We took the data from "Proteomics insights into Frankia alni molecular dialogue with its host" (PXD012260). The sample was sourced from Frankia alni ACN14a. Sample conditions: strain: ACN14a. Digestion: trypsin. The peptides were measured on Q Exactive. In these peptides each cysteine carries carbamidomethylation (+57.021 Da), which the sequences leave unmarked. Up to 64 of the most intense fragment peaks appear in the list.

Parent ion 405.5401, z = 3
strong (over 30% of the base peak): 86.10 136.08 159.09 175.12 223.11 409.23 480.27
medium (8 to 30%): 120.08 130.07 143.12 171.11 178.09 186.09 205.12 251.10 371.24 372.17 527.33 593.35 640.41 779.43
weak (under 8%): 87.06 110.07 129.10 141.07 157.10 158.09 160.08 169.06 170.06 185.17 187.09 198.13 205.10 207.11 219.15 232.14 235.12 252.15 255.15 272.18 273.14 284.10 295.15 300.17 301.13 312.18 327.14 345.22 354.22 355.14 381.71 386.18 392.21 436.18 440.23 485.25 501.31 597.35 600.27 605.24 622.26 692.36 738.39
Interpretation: SYANWLAPHR
Est. probability: 99%
Modified residues: none
Molecular formula: C56H79N17O14
Calculated monoisotopic mass: 1213.5992 Da
Cleavages seen: 7 of 9
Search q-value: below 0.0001
From protein: Short chain dehydrogenase (FRAAL3551, Q0RJW6)
Protein positions: 177-186
Order not shown by the fragments: S1-Y2, A3-N4
Identified fragments: 86.10 -> immonium L/I, 87.06 -> immonium N, 110.07 -> immonium H, 136.08 -> immonium Y, 158.09 -> y(1)-NH3, 159.09 -> immonium W, 175.12 -> y(1), 186.09 -> int(AN), 205.12 -> y(3)++, 223.11 -> a(2), 235.12 -> int(PH), 251.10 -> b(2), 272.18 -> int(WL-CO), 273.14 -> int(NW-CO), 295.15 -> y(2)-NH3, 300.17 -> int(WL), 301.13 -> int(NW), 312.18 -> y(2), 372.17 -> int(ANW), 381.71 -> y(6)-NH3++, 392.21 -> y(3)-NH3, 409.23 -> y(3), 436.18 -> b(4), 480.27 -> y(4), 485.25 -> int(ANWL), 593.35 -> y(5), 605.24 -> b(5)-NH3, 622.26 -> b(5), 779.43 -> y(6)